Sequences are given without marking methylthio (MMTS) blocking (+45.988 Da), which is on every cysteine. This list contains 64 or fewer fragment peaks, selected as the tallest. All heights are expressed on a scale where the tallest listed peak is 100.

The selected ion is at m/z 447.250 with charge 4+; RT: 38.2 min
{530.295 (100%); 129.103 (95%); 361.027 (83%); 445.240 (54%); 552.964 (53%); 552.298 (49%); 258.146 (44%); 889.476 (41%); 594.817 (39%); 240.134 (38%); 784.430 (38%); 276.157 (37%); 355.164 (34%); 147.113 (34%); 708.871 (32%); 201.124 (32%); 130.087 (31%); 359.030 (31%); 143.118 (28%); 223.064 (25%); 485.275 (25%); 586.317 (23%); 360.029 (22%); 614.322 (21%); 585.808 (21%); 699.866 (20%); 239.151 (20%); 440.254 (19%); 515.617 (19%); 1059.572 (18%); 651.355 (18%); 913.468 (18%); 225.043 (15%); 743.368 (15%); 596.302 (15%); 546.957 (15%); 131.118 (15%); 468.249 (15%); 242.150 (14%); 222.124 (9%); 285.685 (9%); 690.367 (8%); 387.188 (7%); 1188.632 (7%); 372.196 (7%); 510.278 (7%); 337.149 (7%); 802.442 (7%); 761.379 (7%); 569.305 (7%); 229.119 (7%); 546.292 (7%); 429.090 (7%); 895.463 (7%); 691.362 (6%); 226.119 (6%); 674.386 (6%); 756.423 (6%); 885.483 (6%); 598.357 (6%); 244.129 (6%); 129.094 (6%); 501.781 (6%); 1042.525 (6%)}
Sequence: LQKDLEGLSQRLEEK (confident, 99%)
PTMs: none | Calculated mass: 1784.9632 Da | Matched intensity: 56% | Source protein: Myosin-9 (Myh9, Q8VDD5) | Position in protein: 1390-1404 | Organism: Mus musculus | Neutral mass: 1784.971 Da | Order not shown by the fragments: L1-Q2, R11-E13
Fragment assignments:
129.103 y1-H2O
130.087 y1-NH3
147.113 y1
201.124 int. LS
229.119 int. DL
242.150 b2
244.129 int. KD
258.146 y2-H2O
276.157 y2
387.188 y3-H2O
440.254 b8-H2O(2+)
445.240 y7(2+)
468.249 b4-NH3
485.275 b4
501.781 y8(2+)
515.617 y13(3+)
530.295 y9(2+)
585.808 y10-H2O(2+)
594.817 y10(2+)
598.357 b5
651.355 y11(2+)
674.386 y5
699.866 y12-H2O(2+)
708.871 y12(2+)
756.423 a7
784.430 b7
802.442 y6
889.476 y7
1059.572 y9
1188.632 y10

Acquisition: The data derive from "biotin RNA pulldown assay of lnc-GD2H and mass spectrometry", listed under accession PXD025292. The origin of the sample is Mus musculus. The study asks which proteins bind the long non-coding RNA lnc-GD2H in mouse C2C12 myoblasts. Biotinylated lnc-GD2H RNA made by in vitro transcription was incubated with C2C12 protein extract and pulled down with streptavidin beads. A gel band differing from the antisense control was excised for MS identification. The sample: strain: C2C12; material: myoblast cell protein extract; treatment: biotinylated lnc-GD2H RNA pulldown; extract: streptavidin RNA pulldown, excised gel band. Digestion: trypsin. Run on Q Exactive.